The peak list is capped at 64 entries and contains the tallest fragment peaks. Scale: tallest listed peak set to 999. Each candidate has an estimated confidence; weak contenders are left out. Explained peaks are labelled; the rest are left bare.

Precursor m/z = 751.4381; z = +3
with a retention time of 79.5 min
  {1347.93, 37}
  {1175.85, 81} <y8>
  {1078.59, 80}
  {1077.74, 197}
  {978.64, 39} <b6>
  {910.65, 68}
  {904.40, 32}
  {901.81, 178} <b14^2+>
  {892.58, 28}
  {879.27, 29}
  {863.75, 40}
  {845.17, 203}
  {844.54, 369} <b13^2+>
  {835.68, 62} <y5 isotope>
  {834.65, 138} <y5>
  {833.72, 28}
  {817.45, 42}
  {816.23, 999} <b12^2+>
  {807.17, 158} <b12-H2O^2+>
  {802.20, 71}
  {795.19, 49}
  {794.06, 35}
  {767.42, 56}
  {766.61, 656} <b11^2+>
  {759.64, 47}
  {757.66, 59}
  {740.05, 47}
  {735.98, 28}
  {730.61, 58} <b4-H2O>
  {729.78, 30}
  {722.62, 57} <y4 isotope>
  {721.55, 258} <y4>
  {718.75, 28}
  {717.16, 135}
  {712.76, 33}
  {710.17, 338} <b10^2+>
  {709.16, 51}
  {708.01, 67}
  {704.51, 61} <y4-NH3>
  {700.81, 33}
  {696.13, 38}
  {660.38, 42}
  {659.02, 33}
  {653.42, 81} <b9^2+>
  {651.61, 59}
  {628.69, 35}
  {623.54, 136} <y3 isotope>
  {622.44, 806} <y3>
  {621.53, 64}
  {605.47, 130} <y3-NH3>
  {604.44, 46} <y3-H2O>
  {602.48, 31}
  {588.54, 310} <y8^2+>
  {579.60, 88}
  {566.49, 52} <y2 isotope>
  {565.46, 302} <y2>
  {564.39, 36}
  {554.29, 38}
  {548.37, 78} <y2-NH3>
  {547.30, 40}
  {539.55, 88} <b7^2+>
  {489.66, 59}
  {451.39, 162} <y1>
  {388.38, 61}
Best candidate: VK[TMTpro]DTDDVPMILVGNK[TMTpro], probability 99%
Modifications: a TMTpro tag on K2 and a TMTpro tag on K15
Chemical formula: C87[13C]14H172N20[15N]4O30S
Mass error: +8.1 ppm
Matched intensity: 72%
Measured neutral mass: 2251.292 Da
Residues the ladder does not order: V1-D6, P8-M9

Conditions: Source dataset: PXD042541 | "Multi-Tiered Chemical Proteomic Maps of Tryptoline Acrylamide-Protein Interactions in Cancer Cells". organism=Homo sapiens. Conditions of this sample: strain: Ramos; material: cells. The protease used was trypsin. Fragmentation type: CID. Fragments were measured at unit resolution, so match them within 0.5 m/z.